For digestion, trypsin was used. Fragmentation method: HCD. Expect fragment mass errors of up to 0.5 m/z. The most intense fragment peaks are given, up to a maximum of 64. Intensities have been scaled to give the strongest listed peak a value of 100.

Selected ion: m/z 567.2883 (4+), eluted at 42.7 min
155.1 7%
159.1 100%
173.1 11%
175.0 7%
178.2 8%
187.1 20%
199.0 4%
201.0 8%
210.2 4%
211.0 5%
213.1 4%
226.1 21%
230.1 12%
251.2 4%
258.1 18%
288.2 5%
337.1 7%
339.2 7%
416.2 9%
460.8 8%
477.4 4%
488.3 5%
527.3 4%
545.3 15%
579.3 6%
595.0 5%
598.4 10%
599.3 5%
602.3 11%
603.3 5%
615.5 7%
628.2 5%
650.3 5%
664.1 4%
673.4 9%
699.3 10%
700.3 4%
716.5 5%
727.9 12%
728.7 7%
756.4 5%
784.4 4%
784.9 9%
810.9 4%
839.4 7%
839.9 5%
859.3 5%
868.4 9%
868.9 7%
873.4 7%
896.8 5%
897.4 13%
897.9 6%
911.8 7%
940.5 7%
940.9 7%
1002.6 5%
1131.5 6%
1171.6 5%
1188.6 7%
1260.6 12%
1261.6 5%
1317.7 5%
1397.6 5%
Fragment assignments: y1 175.0 | y2 288.2 | y3 416.2 | y4 545.3 | y5 673.4 | y5²⁺ 337.1 | y7 873.4 | y8 1002.6 | y9 1188.6 | y10 1317.7 | y11²⁺ 727.9 | y12²⁺ 784.9 | y14²⁺ 897.4 | y14³⁺ 598.4 | y15²⁺ 940.5 | b2 187.1 | b3 258.1 | b7 699.3 | y4-H2O 527.3 | y10-H2O²⁺ 650.3 | y13-H2O²⁺ 839.4 | a2 159.1 | a3 230.1 | b7 isotope 700.3
Rank 1: SVAESPQLHEE[Carbamidomethyl]ESLKEQLR (0.35); SVAESPQLH[Carbamidomethyl]EEESLKEQLR (0.20); SVAESPQLHEEE[Carbamidomethyl]SLKEQLR (0.10); SVAESPQLHE[Carbamidomethyl]EESLKEQLR (0.05); none of these (0.30)
The doubt is over which residue is modified.